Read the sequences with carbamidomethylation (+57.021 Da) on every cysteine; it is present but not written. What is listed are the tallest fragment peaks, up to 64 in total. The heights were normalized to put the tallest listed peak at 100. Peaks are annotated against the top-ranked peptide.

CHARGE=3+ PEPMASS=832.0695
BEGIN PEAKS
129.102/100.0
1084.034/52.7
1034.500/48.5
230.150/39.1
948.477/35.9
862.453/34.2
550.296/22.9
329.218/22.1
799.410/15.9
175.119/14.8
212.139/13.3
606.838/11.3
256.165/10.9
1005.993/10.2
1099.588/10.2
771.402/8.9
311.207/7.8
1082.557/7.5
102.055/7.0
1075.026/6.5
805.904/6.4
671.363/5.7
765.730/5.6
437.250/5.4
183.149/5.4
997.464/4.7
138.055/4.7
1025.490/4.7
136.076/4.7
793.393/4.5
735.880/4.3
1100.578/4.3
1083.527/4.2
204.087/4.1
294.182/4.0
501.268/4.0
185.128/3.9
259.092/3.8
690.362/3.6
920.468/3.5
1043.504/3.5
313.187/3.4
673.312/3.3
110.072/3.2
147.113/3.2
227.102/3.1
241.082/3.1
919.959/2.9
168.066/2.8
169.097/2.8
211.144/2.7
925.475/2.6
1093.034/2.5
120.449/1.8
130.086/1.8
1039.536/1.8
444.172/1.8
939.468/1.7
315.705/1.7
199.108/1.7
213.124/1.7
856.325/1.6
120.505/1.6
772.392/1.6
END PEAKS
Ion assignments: 175.119: y1 +R, 315.705: y5++, 437.250: y7++ +NE, 1099.588: y9 +PE, 550.296: y9++, 606.838: y10++ +I, 671.363: y11++ +E, 735.880: y12++ +E, 771.402: y13++ +A, 997.464: y17++, 230.150: b2 +TK, 329.218: b3 +V, 501.268: b5 +GD, 673.312: b7 +GD, 1082.557: y9-NH3, 805.904: y14-H3PO4++, 862.453: y15-H3PO4++, 919.959: y16-H3PO4++, 948.477: y17-H3PO4++, 1005.993: y18-H3PO4++, 1034.500: y19-H3PO4++, 1084.034: y20-H3PO4++, 212.139: b2-H2O, 213.124: b2-NH3, 311.207: b3-H2O, 799.410: parent-H3PO4+++, 183.149: IP-CO internal, 199.108: PE-CO internal, 211.144: IP internal, 227.102: PE internal, 241.082: EE-H2O internal, 259.092: EE internal, 102.055: imm E, 920.468: y16-H3PO4++ iso1
Top hit: TKVGDGDLS(+79.97)AEEIPENEVSLRR (99%)
Mods: phosphorylation on S9
Precursor mass error: +4.7 ppm
Matched intensity: 68%
Neutral mass: 2493.187 Da

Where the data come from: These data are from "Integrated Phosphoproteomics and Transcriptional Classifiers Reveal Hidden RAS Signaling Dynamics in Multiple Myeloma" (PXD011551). The sample material stems from Homo sapiens. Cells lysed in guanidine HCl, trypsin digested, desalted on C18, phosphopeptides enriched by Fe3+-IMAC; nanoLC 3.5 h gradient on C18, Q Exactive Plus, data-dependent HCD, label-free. Experimental condition: health: multiple myeloma; strain: AMO-1; extract: phosphopeptide enrichment (Fe3+-IMAC). Digestion was done with trypsin. Fragment spectra were generated by HCD and measured on Q Exactive Plus.